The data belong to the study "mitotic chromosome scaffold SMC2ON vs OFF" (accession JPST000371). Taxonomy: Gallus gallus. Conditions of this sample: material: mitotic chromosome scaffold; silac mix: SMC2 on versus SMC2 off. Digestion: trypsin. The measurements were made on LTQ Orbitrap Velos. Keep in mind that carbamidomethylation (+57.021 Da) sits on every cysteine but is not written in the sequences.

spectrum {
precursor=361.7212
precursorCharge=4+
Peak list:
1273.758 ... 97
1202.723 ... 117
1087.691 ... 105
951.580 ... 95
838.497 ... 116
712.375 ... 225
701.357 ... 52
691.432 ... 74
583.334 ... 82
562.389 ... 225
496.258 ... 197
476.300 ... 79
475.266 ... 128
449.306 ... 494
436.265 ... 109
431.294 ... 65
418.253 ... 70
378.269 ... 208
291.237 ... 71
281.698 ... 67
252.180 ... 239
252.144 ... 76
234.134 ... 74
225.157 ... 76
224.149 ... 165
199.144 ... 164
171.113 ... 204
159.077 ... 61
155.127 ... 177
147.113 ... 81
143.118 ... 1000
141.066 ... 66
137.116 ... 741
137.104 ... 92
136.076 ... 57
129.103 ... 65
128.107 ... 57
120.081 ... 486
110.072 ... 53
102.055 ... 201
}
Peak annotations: 155.127 [y1]; 291.237 [y2]; 378.269 [y3]; 449.306 [y4]; 225.157 [y4 2+]; 562.389 [y5]; 281.698 [y5 2+]; 691.432 [y6]; 838.497 [y7]; 951.580 [y8]; 476.300 [y8 2+]; 1087.691 [y9]; 1202.723 [y10]; 1273.758 [y11]; 171.113 [b2]; 137.116 [y1-H2O]; 431.294 [y4-H2O]; 143.118 [a2]; 141.066 [internal AS-H2O]; 159.077 [internal AS]; 224.149 [internal SK[+8.0142]]; 252.144 [internal DK[+8.0142]]; 436.265 [internal ADK[+8.0142]L]; 102.055 [immonium E]; 120.081 [immonium F]
Interpretation: AVADK[+8.0142]LFELASK[+8.0142]K[+8.0142] - confident, 99%
Calculated monoisotopic mass: 1442.8559 Da
Mass error: -0.2 ppm
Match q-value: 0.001
Neutral mass: 1442.856 Da
Residues the ladder does not order: A1-V2